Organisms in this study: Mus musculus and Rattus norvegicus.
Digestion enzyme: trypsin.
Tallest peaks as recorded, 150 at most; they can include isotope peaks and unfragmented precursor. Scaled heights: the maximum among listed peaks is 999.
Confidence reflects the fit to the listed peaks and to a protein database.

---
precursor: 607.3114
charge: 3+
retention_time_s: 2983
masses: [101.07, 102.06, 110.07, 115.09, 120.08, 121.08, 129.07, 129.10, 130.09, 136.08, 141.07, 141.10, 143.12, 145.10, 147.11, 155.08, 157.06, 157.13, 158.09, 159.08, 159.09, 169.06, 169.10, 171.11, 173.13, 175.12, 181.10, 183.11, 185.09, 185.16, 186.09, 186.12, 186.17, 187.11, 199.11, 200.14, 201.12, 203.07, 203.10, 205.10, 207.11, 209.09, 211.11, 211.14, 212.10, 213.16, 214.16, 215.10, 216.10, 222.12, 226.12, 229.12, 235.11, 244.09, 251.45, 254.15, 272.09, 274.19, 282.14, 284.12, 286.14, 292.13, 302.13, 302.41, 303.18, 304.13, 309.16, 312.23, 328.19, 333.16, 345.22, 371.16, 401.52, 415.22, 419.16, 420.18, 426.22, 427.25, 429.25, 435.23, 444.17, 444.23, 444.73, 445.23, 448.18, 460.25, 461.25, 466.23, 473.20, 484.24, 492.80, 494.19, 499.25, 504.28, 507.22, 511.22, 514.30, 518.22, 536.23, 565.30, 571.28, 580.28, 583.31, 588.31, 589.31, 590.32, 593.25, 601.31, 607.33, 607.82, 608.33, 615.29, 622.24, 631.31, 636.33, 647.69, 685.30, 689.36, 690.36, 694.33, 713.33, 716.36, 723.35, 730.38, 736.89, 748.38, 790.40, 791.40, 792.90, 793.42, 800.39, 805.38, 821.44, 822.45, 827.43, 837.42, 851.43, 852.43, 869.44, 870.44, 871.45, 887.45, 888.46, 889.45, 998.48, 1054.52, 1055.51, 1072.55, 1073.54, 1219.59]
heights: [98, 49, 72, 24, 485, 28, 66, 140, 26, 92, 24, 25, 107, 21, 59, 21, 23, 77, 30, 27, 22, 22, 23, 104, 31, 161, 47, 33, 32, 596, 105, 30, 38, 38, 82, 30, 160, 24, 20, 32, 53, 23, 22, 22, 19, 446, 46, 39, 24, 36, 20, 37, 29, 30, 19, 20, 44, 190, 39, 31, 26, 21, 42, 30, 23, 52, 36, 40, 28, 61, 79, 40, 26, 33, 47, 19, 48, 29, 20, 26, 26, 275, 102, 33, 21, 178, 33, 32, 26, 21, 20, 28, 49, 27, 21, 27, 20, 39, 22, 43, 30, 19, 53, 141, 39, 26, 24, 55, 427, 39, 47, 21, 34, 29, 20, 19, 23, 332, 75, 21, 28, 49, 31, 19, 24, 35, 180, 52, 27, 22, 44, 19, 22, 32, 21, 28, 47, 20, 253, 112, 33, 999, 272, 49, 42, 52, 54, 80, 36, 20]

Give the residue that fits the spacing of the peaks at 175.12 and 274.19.
Peak-to-peak difference 99.07; matches valine (V), residue mass 99.07.

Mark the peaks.
101.07 -> Q immonium, 102.06 -> E immonium, 120.08 -> F immonium, 121.08 -> F immonium iso1, 158.09 -> y1-NH3, 171.11 -> int. PT-CO, 175.12 -> y1, 181.10 -> int. PT-H2O, 185.09 -> int. TT-H2O, 185.16 -> a2, 186.09 -> int. GQ, 186.17 -> a2 iso1, 187.11 -> int. VD-CO, 199.11 -> int. PT, 201.12 -> int. EV-CO, 203.07 -> int. DS, 203.10 -> int. TT, 205.10 -> int. FG, 207.11 -> int. SF-CO, 211.11 -> int. EV-H2O, 213.16 -> b2, 214.16 -> b2 iso1, 215.10 -> int. VD, 226.12 -> int. QP, 229.12 -> int. EV, 235.11 -> int. SF, 274.19 -> y2, 284.12 -> int. VDS-H2O, 286.14 -> int. GEV, 292.13 -> int. SFG, 302.13 -> int. VDS, 312.23 -> b3, 328.19 -> int. LVD, 333.16 -> int. FGQ, 415.22 -> int. LVDS, 420.18 -> int. SFGQ, 427.25 -> b4, 435.23 -> y8-H2O^2, 444.23 -> y8^2, 444.73 -> y8^2 iso1, 445.23 -> y8^2 iso2, 460.25 -> y4, 461.25 -> y4 iso1, 499.25 -> y9-H2O^2, 571.28 -> y5-NH3, 583.31 -> b6-H2O, 588.31 -> y5, 589.31 -> y5 iso1, 590.32 -> y5 iso2, 601.31 -> b6, 689.36 -> y6, 690.36 -> y6 iso1, 730.38 -> b7-H2O, 748.38 -> b7, 790.40 -> y7, 791.40 -> y7 iso1, 869.44 -> y8-H2O, 870.44 -> y8-H2O iso1, 871.45 -> y8-H2O iso2, 887.45 -> y8, 888.46 -> y8 iso1, 889.45 -> y8 iso2, 998.48 -> y9-NH3, 1054.52 -> y10-H2O, 1055.51 -> y10-NH3

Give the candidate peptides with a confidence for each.
VLVDSSFGQPTTQGEVR
Confidence: confident

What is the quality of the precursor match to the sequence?
The calculated m/z comes out at 607.3110, for an error of +0.6 ppm.

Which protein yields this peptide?
Cleavage and polyadenylation specificity factor subunit 1 (Cpsf1, Q9EPU4, Mus musculus), residues 815 to 831 (other genes whose proteins hold it: 2).